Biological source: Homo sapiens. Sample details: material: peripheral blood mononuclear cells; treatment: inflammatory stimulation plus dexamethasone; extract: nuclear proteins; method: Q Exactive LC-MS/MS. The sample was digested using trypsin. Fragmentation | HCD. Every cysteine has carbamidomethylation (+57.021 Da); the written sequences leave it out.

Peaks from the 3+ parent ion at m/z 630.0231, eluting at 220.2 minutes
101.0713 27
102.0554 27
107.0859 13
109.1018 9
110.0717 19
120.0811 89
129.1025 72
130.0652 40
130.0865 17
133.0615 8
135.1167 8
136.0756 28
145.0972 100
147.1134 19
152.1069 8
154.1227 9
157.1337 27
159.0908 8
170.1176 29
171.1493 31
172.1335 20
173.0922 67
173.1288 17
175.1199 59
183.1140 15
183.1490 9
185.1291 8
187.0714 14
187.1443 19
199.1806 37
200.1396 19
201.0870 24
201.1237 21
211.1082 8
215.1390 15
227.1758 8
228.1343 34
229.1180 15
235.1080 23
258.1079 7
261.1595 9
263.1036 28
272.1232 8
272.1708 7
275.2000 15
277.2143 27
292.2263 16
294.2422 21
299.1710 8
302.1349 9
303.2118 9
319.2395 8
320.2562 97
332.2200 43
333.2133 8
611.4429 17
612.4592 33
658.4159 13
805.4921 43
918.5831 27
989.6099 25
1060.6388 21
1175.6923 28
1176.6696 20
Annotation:
imm(E)	102.0554
imm(F)	120.0811
a2	145.0972
b2	173.0922
y1	175.1199
y3-NH3²⁺	200.1396
int(DAA)	258.1079
int(AEA)	272.1232
int(ALN)	299.1710
b3	302.1349
y2	303.2118
y5	658.4159
y6	805.4921
y7	918.5831
y8	989.6099
y9	1060.6388
y10	1175.6923
Proposed peptides:
  TAEALNLDAALFELIKR, 99%
Mods: none
Calculated mass: 1887.0466 Da
Explained intensity: 36%
Bonds covered: 10 of 16